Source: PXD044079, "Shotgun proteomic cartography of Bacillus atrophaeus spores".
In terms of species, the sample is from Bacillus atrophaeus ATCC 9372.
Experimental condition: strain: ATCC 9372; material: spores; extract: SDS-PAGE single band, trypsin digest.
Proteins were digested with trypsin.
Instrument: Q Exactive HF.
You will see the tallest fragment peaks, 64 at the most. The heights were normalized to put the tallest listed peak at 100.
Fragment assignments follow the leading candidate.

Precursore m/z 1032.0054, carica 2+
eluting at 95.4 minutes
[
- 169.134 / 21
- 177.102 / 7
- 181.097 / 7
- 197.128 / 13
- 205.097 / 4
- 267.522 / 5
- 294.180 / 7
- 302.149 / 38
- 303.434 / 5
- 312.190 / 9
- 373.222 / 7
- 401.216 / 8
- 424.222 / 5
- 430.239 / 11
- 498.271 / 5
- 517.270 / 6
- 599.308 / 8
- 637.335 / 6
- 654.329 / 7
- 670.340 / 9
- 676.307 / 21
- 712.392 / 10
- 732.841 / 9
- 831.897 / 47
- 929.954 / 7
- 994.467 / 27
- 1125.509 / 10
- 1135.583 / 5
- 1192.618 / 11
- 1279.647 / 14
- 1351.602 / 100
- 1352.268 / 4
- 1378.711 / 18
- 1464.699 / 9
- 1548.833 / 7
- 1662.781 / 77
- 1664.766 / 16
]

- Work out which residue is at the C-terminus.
  Arginine [R].

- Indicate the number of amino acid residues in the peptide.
  19 amino acid residues.

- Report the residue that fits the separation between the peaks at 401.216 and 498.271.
  Observed difference: 97.055. Matching residue: proline (P). Residue mass: 97.053.

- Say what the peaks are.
  169.134 [internal PV-CO] | 177.102 [a2] | 197.128 [internal PV] | 205.097 [b2] | 294.180 [internal PVP] | 302.149 [b3] | 312.190 [internal PTL] | 373.222 [a4] | 401.216 [b4] | 430.239 [y4] | 498.271 [b5] | 517.270 [y5] | 599.308 [b6] | 654.329 [y6] | 676.307 [y12++] | 712.392 [b7] | 732.841 [y13++] | 831.897 [y15++] | 929.954 [y17++] | 994.467 [y9] | 1125.509 [y10] | 1351.602 [y12] | 1464.699 [y13] | 1662.781 [y15]

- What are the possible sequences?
  1. GFPVPTLPEMPNEHSPGTR - secure

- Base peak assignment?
  The identity of the m/z 1351.602 peak is y12: the last 12 residues (PEMPNEHSPGTR), charge 1+.

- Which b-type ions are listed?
  b2, b3, b4, b5, b6 and b7.